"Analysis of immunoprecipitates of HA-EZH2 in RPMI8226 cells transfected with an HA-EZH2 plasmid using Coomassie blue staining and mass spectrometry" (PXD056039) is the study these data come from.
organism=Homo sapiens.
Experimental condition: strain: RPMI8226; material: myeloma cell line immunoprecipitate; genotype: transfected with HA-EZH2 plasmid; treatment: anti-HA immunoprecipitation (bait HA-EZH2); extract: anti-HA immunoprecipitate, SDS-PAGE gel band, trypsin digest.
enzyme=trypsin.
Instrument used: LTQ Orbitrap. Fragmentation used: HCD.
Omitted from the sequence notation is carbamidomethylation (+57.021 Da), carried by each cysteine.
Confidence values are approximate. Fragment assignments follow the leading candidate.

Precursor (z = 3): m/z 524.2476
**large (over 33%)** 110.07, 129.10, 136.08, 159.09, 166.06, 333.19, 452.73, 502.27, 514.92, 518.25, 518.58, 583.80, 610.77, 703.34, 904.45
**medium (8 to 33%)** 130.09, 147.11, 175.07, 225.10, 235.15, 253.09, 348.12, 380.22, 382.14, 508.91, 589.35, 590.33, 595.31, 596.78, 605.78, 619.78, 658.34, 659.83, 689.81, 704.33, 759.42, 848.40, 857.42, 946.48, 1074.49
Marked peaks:
- y1 +K, 147.11
- y2 +W, 333.19
- y7, 946.48
- y10 2+ +AAT, 595.31
- y11 2+ +E, 659.83
- y12 2+ +S, 703.34
- b1 +[Formyl]-H, 166.06
- b2 +S, 253.09
- b3 +E, 382.14
- b11 2+, 619.78
- y1-H2O, 129.10
- y1-NH3, 130.09
- y6-H2O, 857.42
- b11-H2O 2+, 610.77
- a2, 225.10
- p-H2O 3+, 518.25
- p-NH3 3+, 518.58
- Imm-H, 110.07
- Imm-W, 159.09
What it could be:
* [Formyl]-HSEAATAQREEWK	80%
* none of these	20%
Neutral mass: 1569.721 Da